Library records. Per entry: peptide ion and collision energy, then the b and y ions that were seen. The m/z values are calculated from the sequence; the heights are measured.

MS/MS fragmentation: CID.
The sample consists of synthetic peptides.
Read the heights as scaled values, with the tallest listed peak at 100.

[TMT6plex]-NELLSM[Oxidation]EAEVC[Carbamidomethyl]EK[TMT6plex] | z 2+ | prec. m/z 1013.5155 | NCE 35
1361.682: 25 = b10, 1327.607: 50 = y9, 1262.614: 25 = b9, 1093.540: 50 = y7, 964.497: 75 = y6,
893.460: 50 = y5, 786.456: 50 = b5, 764.417: 75 = y4, 699.424: 100 = b4, 665.349: 75 = y3,
586.340: 100 = b3, 473.256: 75 = b2, 376.276: 25 = y1

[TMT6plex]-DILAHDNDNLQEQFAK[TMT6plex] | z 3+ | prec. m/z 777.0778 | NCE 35
1607.786: 1 = b12, 1550.765: 1 = y11, 1478.744: 2 = b11, 1435.738: 2 = y10, 1350.685: 8 = b10,
1321.695: 2 = y9, 1237.601: 4 = b9, 1206.668: 10 = y8, 1123.558: 7 = b8, 1092.625: 9 = y7,
1008.531: 3 = b7, 993.018: 3 = y15++, 979.541: 40 = y6, 977.479: 35 = b15++, 941.960: 66 = b14++,
936.476: 2 = y14++, 894.488: 12 = b6, 879.934: 5 = y13++, 868.426: 100 = b13++, 851.482: 70 = y5,
844.416: 10 = y12++, 804.397: 49 = b12++, 779.461: 7 = b5, 739.875: 59 = b11++, 722.440: 51 = y4,
718.373: 2 = y10++, 675.846: 60 = b10++, 642.402: 30 = b4, 619.304: 45 = b9++, 603.838: 1 = y8++,
594.381: 69 = y3, 571.365: 18 = b3, 562.283: 38 = b8++, 504.769: 8 = b7++, 458.281: 8 = b2,
447.313: 64 = y2, 390.234: 4 = b5++, 376.276: 32 = y1, 345.197: 7 = b1

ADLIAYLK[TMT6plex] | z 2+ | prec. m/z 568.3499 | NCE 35
836.544: 3 = y5, 760.424: 62 = b7, 723.460: 44 = y4, 652.423: 60 = y3, 647.340: 54 = b6,
532.831: 3 = y7++, 489.360: 63 = y2, 484.277: 47 = b5, 475.318: 5 = y6++, 418.776: 4 = y5++,
413.239: 18 = b4, 376.276: 100 = y1, 300.155: 9 = b3

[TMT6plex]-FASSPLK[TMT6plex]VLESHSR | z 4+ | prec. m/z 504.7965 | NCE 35
827.437: 8 = y7, 809.484: 4 = b11++, 765.968: 13 = b10++, 728.369: 27 = y6, 701.447: 14 = b9++,
697.919: 23 = y10++, 649.393: 12 = y9++, 644.905: 97 = b8++, 622.340: 44 = b4, 615.284: 82 = y5,
595.371: 100 = b7++, 592.851: 26 = y8++, 585.678: 3 = b12+++, 547.316: 3 = y13+++, 535.308: 9 = b3,
523.637: 1 = y12+++, 494.626: 5 = y11+++, 486.242: 35 = y4, 465.615: 52 = y10+++, 448.276: 5 = b2,
414.222: 10 = y7++, 399.210: 12 = y3, 395.570: 2 = y8+++, 377.239: 4 = b1, 364.688: 13 = y6++,
308.146: 3 = y5++, 262.151: 7 = y2, 243.625: 6 = y4++, 200.109: 2 = y3++, 175.119: 2 = y1

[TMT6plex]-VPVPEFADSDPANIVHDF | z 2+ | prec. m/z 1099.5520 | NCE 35
1869.865: 22 = y17, 1780.932: 21 = b15, 1681.864: 13 = b14, 1673.744: 11 = y15, 1568.779: 6 = b13,
1454.736: 4 = b12, 1447.649: 3 = y13, 1300.580: 2 = y12, 1286.647: 100 = b10, 1229.543: 3 = y11,
1171.620: 4 = b9, 1114.516: 7 = y10, 1084.588: 11 = b8, 1027.484: 2 = y9, 1017.013: 19 = b17++,
969.561: 6 = b7, 959.499: 21 = b16++, 935.436: 4 = y17++, 912.457: 64 = y8, 898.524: 5 = b6,
837.376: 7 = y15++, 751.455: 7 = b5, 744.367: 4 = y6, 630.325: 2 = y5, 525.360: 17 = b3,
517.241: 7 = y4, 426.291: 2 = b2, 418.172: 14 = y3, 329.239: 7 = b1

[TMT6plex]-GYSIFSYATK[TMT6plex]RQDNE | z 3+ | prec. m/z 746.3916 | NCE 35
1119.596: 20 = y7, 1047.535: 20 = b7, 1018.548: 20 = y6, 975.992: 60 = y14++, 894.460: 60 = y13++,
884.472: 60 = b6, 866.993: 60 = b11++, 850.944: 20 = y12++, 797.440: 60 = b5, 794.402: 20 = y11++,
788.942: 80 = b10++, 720.868: 20 = y10++, 661.290: 40 = y5, 650.371: 100 = b4, 537.287: 40 = b3,
450.255: 20 = b2

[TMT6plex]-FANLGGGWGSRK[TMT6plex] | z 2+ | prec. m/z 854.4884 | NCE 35
1332.701: 47 = b11, 1331.738: 44 = y11, 1260.701: 33 = y10, 1176.600: 4 = b10, 1146.658: 22 = y9,
1033.574: 71 = y8, 1032.546: 11 = b8, 976.553: 18 = y7, 919.531: 7 = y6, 862.510: 9 = y5,
789.446: 53 = b6, 732.424: 18 = b5, 676.430: 49 = y4, 675.403: 100 = b4, 666.854: 33 = b11++,
630.854: 11 = y10++, 619.409: 11 = y3, 573.833: 4 = y9++, 562.319: 44 = b3, 532.377: 7 = y2,
488.780: 4 = y7++, 448.276: 22 = b2, 377.239: 36 = b1, 376.276: 42 = y1

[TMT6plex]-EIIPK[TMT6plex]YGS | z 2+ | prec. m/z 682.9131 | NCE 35
1006.613: 19 = y7, 893.529: 27 = y6, 780.445: 100 = y5, 630.392: 29 = b7++, 601.881: 19 = b6++,
585.381: 65 = b3, 520.349: 26 = b5++, 472.297: 49 = b2, 359.213: 31 = b1

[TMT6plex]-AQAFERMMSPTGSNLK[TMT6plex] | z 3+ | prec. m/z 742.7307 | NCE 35
1294.670: 8 = y10, 1281.628: 11 = b9, 1194.596: 11 = b8, 1163.629: 8 = y9, 1063.556: 3 = b7,
1032.589: 22 = y8, 963.492: 47 = y15++, 945.557: 58 = y7, 932.515: 6 = b6, 925.958: 47 = b15++,
899.463: 36 = y14++, 869.416: 72 = b14++, 863.945: 31 = y13++, 848.504: 19 = y6, 812.395: 19 = b13++,
790.410: 33 = y12++, 776.414: 36 = b5, 768.879: 19 = b12++, 747.456: 14 = y5, 725.889: 72 = y11++,
690.435: 53 = y4, 689.844: 8 = b10++, 647.371: 42 = b4, 641.318: 33 = b9++, 603.403: 31 = y3,
597.802: 19 = b8++, 582.318: 6 = y9++, 532.281: 14 = b7++, 516.798: 6 = y8++, 500.303: 28 = b3,
489.360: 33 = y2, 473.282: 56 = y7++, 466.761: 14 = b6++, 429.266: 19 = b2, 424.756: 3 = y6++,
376.276: 100 = y1, 345.721: 19 = y4++, 302.205: 6 = y3++, 301.207: 11 = b1

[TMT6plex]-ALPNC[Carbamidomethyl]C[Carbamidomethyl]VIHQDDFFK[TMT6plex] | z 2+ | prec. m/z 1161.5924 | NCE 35
1946.909: 12 = b14, 1908.893: 60 = y13, 1811.841: 3 = y12, 1799.841: 8 = b13, 1697.798: 8 = y11,
1652.772: 57 = b12, 1537.745: 59 = b11, 1422.718: 16 = b10, 1377.736: 13 = y9, 1294.660: 33 = b9,
1278.668: 43 = y8, 1165.584: 27 = y7, 1044.517: 69 = b7, 1028.525: 43 = y6, 1011.492: 73 = y14++,
973.958: 4 = b14++, 954.950: 81 = y13++, 945.448: 29 = b6, 906.424: 6 = y12++, 900.466: 45 = y5,
849.402: 5 = y11++, 826.890: 9 = b12++, 785.440: 84 = y4, 769.376: 4 = b11++, 711.863: 2 = b10++,
689.372: 1 = y9++, 670.413: 100 = y3, 639.838: 1 = y8++, 625.387: 10 = b4, 523.344: 19 = y2,
511.344: 1 = b3, 414.291: 36 = b2, 376.276: 21 = y1

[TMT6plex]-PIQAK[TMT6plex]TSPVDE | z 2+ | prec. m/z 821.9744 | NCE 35
1203.642: 2 = y9, 1184.740: 3 = b7, 1097.708: 2 = b6, 1075.583: 2 = y8, 1004.546: 3 = y7,
996.661: 2 = b5, 748.448: 100 = b10++, 690.934: 15 = b9++, 647.288: 2 = y6, 641.400: 4 = b8++,
639.403: 3 = b4, 592.874: 17 = b7++, 568.366: 4 = b3, 549.358: 4 = b6++, 546.241: 1 = y5,
498.834: 7 = b5++, 459.209: 2 = y4, 440.307: 3 = b2

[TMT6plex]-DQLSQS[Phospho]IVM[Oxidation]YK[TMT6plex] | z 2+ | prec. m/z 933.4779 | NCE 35
1521.759: 6 = y10, 1490.680: 19 = b10, 1393.700: 17 = y9, 1327.617: 14 = b9, 1280.616: 17 = y8,
1180.581: 31 = b8, 1065.525: 11 = y6, 968.429: 3 = b6, 898.527: 39 = y5, 801.430: 42 = b5,
785.443: 31 = y4, 761.383: 8 = y10++, 697.354: 6 = y9++, 686.374: 36 = y3, 673.372: 22 = b4,
640.812: 6 = y8++, 586.340: 33 = b3, 539.339: 72 = y2, 473.256: 56 = b2, 376.276: 100 = y1,
345.197: 28 = b1

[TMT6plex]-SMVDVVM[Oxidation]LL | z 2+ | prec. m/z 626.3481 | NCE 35
1007.510: 100 = b7, 860.475: 70 = b6, 761.406: 30 = b5, 705.385: 9 = y6, 662.338: 9 = b4,
590.358: 4 = y5, 547.311: 39 = b3, 491.290: 22 = y4, 392.221: 39 = y3, 245.186: 17 = y2

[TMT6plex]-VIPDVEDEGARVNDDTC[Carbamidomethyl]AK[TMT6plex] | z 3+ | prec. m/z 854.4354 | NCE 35
1564.759: 1 = y12, 1435.716: 1 = y11, 1410.743: 1 = b11, 1254.641: 2 = b10, 1183.604: 2 = b9,
1151.556: 5 = y8, 1126.583: 12 = b8, 1117.034: 30 = y18++, 1093.515: 10 = b18++, 1060.492: 78 = y17++,
1057.997: 2 = b17++, 1052.488: 10 = y7, 1011.965: 4 = y16++, 997.540: 42 = b7, 977.981: 3 = b16++,
954.452: 59 = y15++, 938.445: 3 = y6, 927.458: 62 = b15++, 904.918: 3 = y14++, 882.513: 10 = b6,
869.944: 58 = b14++, 840.396: 24 = y13++, 823.418: 67 = y5, 812.431: 9 = b13++, 782.883: 100 = y12++,
755.409: 3 = b12++, 753.471: 7 = b5, 718.362: 22 = y11++, 708.391: 48 = y4, 705.875: 7 = b11++,
689.851: 4 = y10++, 654.402: 33 = b4, 607.344: 3 = y3, 447.313: 5 = y2, 442.323: 35 = b2,
376.276: 10 = y1, 329.239: 20 = b1